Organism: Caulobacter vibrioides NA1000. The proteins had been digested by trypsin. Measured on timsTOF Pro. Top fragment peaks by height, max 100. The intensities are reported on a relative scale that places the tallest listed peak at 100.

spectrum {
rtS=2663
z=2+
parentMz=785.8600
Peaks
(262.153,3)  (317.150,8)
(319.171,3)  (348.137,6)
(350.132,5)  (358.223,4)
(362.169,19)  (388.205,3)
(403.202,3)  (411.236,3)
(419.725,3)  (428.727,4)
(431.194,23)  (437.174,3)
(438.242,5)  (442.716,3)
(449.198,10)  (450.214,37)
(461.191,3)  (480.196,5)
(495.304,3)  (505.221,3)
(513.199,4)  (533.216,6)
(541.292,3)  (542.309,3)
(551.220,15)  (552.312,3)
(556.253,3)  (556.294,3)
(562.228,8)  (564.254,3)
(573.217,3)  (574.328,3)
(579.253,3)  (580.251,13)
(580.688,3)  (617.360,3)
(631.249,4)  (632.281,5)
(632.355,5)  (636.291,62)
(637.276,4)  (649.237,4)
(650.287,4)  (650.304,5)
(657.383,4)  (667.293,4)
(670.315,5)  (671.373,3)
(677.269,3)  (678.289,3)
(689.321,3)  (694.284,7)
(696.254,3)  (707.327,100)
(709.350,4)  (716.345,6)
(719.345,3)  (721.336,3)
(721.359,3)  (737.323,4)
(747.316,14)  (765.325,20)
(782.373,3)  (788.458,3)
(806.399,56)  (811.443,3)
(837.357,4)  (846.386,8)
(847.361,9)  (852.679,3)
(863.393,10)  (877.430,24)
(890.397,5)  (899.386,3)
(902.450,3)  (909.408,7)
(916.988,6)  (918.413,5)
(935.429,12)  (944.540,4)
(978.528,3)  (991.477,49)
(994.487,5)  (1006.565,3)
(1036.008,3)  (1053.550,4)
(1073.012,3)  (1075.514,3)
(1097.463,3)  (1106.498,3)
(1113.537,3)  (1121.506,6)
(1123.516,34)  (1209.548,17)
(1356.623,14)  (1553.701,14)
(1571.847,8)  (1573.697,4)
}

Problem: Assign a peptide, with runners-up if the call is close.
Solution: DVFSMNAVAWMGSR
How sure: 0.99

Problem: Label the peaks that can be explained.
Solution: 262.153: y2 | 319.171: y3 | 362.169: b3 | 431.194: b4-H2O | 449.198: b4 | 450.214: y4 | 562.228: b5-H2O | 580.251: b5 | 636.291: y5 | 677.269: b6-NH3 | 689.321: y6-H2O | 694.284: b6 | 707.327: y6 | 719.345: y13-H2O²⁺ | 737.323: a7 | 747.316: b7-H2O | 765.325: b7 | 806.399: y7 | 846.386: b8-H2O | 847.361: b8-NH3 | 877.430: y8 | 918.413: b9-NH3 | 935.429: b9 | 991.477: y9 | 1121.506: b10 | 1209.548: y11 | 1356.623: y12

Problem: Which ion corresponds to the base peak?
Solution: m/z 707.327 represents y6, namely the last 6 residues (AWMGSR), charge 1+.